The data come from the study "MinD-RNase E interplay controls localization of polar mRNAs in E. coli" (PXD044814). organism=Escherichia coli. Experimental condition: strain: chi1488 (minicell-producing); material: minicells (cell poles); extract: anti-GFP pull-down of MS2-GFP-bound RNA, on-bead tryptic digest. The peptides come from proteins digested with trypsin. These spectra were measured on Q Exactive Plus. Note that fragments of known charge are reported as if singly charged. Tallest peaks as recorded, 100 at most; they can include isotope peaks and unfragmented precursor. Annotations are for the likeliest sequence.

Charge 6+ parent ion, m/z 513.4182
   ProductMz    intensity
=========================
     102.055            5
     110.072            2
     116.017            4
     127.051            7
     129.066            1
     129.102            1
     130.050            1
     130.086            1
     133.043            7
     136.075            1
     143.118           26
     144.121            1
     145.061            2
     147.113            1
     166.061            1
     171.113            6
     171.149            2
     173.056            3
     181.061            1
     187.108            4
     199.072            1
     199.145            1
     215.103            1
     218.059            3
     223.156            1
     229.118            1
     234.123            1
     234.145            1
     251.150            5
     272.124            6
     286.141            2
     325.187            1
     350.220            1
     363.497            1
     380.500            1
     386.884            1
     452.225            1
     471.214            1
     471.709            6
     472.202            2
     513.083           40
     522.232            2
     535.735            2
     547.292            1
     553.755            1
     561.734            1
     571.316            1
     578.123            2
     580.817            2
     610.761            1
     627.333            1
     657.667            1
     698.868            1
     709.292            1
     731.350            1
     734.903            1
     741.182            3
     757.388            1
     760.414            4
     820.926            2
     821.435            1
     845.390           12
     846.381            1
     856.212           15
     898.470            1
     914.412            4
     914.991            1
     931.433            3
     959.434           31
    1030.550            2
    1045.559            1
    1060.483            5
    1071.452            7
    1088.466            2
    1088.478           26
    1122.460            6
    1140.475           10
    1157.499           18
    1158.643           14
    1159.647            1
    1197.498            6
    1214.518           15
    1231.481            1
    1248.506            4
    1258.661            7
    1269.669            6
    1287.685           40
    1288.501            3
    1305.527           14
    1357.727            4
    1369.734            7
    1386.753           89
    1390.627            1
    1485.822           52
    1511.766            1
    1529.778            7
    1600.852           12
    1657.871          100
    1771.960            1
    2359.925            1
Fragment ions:
- y1 +K, 147.113
- y2 +S, 234.145
- y6, 760.414
- y8 +RE, 1045.559
- y9 +I, 1158.643
- y9+++, 386.884
- y10 +E, 1287.685
- y11 +V, 1386.753
- y12 +V, 1485.822
- y13 +D, 1600.852
- y14 +G, 1657.871
- b2 +LH, 251.150
- b3 +V, 350.220
- b6 +HDE, 731.350
- b7 +N, 845.390
- b8 +N, 959.434
- b9 +E, 1088.478
- b9+++, 363.497
- b10 +C[+57.0215], 1248.506
- b11 +G, 1305.527
- y1-H2O, 129.102
- y1-NH3, 130.086
- y9-NH3++, 571.316
- y10-H2O, 1269.669
- y11-NH3, 1369.734
- y12-NH3++, 734.903
- y14-NH3++, 820.926
- b8-H2O++, 471.214
- b8-NH3++, 471.709
- b9-NH3, 1071.452
- b9-H2O++, 535.735
- b10-NH3, 1231.481
- b11-NH3, 1288.501
- a2, 223.156
- a8, 931.433
- a9, 1060.483
- internal GI-CO, 143.118
- internal GD-CO, 145.061
- internal GI, 171.113
- internal VV-CO, 171.149
- internal GD, 173.056
- internal DV-CO, 187.108
- internal VV, 199.145
- internal DV, 215.103
- internal C[+57.0215]G, 218.059
- internal VE, 229.118
- internal GDV, 272.124
- internal IGD, 286.141
- E immonium, 102.055
- H immonium, 110.072
- C(cam) immonium, 133.043
- internal GI-CO M+1, 144.121
- y14-NH3++ M+1, 821.435
- y9 M+1, 1159.647
Best match: LHVHDENNEC[+57.0215]GIGDVVEIREC[+57.0215]RPLSK [confident]
Modified residues: carbamidomethylation on C10 and carbamidomethylation on C21 | Formula: C127H207N41O44S2 | Calculated monoisotopic mass: 3074.4662 Da | Error: -0.2 ppm | Matched intensity: 75% | Backbone bonds with an ion: 18 of 25 | Protein match: Small ribosomal subunit protein uS17 (rpsQ, P0AG65) | Measured neutral mass: 3074.466 Da | Stretches of unproven order: L1-H2, H4-E6, R19-E20, C21-L24